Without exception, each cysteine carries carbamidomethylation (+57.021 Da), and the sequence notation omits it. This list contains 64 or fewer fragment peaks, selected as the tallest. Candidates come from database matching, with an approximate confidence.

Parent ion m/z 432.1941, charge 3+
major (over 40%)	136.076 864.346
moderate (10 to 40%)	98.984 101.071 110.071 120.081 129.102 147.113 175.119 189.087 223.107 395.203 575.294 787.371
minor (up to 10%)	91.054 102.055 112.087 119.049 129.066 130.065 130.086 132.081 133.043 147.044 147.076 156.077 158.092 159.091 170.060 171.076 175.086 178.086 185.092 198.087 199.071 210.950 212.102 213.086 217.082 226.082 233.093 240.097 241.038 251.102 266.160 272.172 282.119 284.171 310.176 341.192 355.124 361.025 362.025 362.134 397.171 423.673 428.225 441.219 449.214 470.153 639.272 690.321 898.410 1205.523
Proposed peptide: YSEQPDFSGHK (99%)
PTMs: none
Theoretical neutral mass: 1293.5626 Da
Precursor mass error: -1.6 ppm
Explained intensity: 57%
Backbone bonds with an ion: 8 of 10
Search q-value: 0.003
Species: Homo sapiens
Measured neutral mass: 1293.560 Da
Order taken from the database: Y1-S2, E3-Q4
Explained peaks: 136.076 Imm-Y; 120.081 Imm-F; 110.071 Imm-H; 787.371 y7; 101.071 Imm-Q; 129.102 y1-H2O; 575.294 y5; 223.107 a2; 147.113 y1; 189.087 int. SE-CO; 428.225 y4; 102.055 Imm-E; 217.082 int. SE; 213.086 int. PD; 130.086 y1-NH3; 284.171 y2; 233.093 b2-H2O; 362.134 b3-H2O; 898.410 y8-NH3; 251.102 b2; 690.321 y6; 341.192 y3; 185.092 int. PD-CO; 266.160 y2-H2O; 199.071 int. SE-H2O; 449.214 y8-H2O^2+; 282.119 int. SGH

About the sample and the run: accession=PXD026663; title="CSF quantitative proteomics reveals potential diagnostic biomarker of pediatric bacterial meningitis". The sample comes from Homo sapiens. The sample: material: cerebrospinal fluid. enzyme=trypsin. Data were collected on Q Exactive. The peak lists were processed by MaxQuant, which moves fragments of known charge to their 1+ m/z.